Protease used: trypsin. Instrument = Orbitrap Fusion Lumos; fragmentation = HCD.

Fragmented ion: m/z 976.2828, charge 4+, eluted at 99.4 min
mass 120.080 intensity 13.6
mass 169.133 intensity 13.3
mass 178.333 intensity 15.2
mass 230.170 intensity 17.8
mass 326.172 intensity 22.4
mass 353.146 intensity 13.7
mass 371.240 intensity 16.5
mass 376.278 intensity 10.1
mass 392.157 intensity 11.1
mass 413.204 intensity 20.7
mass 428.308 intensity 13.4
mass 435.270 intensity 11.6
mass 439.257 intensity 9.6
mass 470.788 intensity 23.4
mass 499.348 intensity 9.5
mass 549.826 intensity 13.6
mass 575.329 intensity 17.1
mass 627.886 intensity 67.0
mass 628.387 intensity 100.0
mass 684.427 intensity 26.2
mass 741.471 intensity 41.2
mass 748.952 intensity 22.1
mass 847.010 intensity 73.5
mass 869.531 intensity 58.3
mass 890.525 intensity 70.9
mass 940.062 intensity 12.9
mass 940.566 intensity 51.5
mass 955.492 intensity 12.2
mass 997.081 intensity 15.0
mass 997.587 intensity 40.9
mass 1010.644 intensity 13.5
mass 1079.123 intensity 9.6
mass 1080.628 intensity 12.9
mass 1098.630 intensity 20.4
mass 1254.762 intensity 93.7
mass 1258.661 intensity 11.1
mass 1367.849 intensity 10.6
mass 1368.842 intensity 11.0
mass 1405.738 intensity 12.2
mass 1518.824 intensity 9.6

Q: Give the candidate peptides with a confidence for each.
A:
#1 (+229.16)-VVAELQAGTC(+57.02)FINNYNVSPVELPFGGYK(+229.16)K(+229.16) - 99%

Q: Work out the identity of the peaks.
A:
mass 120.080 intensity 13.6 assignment immonium F
mass 169.133 intensity 13.3 assignment unassigned
mass 178.333 intensity 15.2 assignment unassigned
mass 230.170 intensity 17.8 assignment tag ion
mass 326.172 intensity 22.4 assignment internal PVE
mass 353.146 intensity 13.7 assignment unassigned
mass 371.240 intensity 16.5 assignment unassigned
mass 376.278 intensity 10.1 assignment y_1
mass 392.157 intensity 11.1 assignment internal NNY
mass 413.204 intensity 20.7 assignment internal SPVE
mass 428.308 intensity 13.4 assignment b_2
mass 435.270 intensity 11.6 assignment unassigned
mass 439.257 intensity 9.6 assignment internal PVEL
mass 470.788 intensity 23.4 assignment unassigned
mass 499.348 intensity 9.5 assignment b_3
mass 549.826 intensity 13.6 assignment unassigned
mass 575.329 intensity 17.1 assignment unassigned
mass 627.886 intensity 67.0 assignment y_7²⁺
mass 628.387 intensity 100.0 assignment b_4
mass 684.427 intensity 26.2 assignment y_8²⁺
mass 741.471 intensity 41.2 assignment b_5
mass 748.952 intensity 22.1 assignment y_9²⁺
mass 847.010 intensity 73.5 assignment y_11²⁺
mass 869.531 intensity 58.3 assignment b_6
mass 890.525 intensity 70.9 assignment y_12²⁺
mass 940.062 intensity 12.9 assignment y_13²⁺
mass 940.566 intensity 51.5 assignment b_7
mass 955.492 intensity 12.2 assignment unassigned
mass 997.081 intensity 15.0 assignment y_14²⁺
mass 997.587 intensity 40.9 assignment b_8
mass 1010.644 intensity 13.5 assignment y_5
mass 1079.123 intensity 9.6 assignment unassigned
mass 1080.628 intensity 12.9 assignment b_9-H2O
mass 1098.630 intensity 20.4 assignment b_9
mass 1254.762 intensity 93.7 assignment y_7
mass 1258.661 intensity 11.1 assignment b_10
mass 1367.849 intensity 10.6 assignment y_8
mass 1368.842 intensity 11.0 assignment y_8 iso1
mass 1405.738 intensity 12.2 assignment b_11
mass 1518.824 intensity 9.6 assignment b_12

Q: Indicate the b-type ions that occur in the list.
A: b2, b3, b4, b5, b6, b7, b8, b9, b10, b11 and b12.

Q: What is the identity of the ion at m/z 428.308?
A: The peak at m/z 428.308 is assigned to b_2, which represents the first 2 residues (VV), charge 1+.

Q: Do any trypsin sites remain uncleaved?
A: 1: after K28.